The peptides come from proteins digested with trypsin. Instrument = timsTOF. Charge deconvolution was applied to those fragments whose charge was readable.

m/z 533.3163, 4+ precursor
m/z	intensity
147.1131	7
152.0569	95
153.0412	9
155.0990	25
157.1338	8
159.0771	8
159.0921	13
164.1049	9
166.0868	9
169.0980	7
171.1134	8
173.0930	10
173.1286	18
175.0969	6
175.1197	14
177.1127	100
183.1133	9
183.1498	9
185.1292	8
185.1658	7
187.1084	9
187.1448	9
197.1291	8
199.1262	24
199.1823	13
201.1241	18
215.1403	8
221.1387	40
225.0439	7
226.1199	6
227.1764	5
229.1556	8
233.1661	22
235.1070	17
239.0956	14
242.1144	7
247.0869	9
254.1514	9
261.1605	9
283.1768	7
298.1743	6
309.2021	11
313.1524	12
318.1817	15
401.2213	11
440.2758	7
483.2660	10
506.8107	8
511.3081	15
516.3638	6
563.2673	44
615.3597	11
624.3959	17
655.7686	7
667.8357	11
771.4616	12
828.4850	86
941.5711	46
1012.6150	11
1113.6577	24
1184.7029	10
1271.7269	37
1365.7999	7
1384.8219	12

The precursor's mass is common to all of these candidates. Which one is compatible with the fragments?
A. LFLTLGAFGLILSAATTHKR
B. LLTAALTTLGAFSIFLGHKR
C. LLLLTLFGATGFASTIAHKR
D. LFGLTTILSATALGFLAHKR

D: LFGLTTILSATALGFLAHKR. The b and y ion matches total 4 for A, 3 for B, 5 for C and 15 for D.

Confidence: 99%
Ions assigned:
175.12	y1
440.28	y3
511.31	y4
624.40	y5
771.46	y6
828.49	y7
941.57	y8
1012.62	y9
506.81	y9 2+
1113.66	y10
1184.70	y11
1271.73	y12
1384.82	y13
261.16	b2
318.18	b3
615.36	b6-H2O
233.17	a2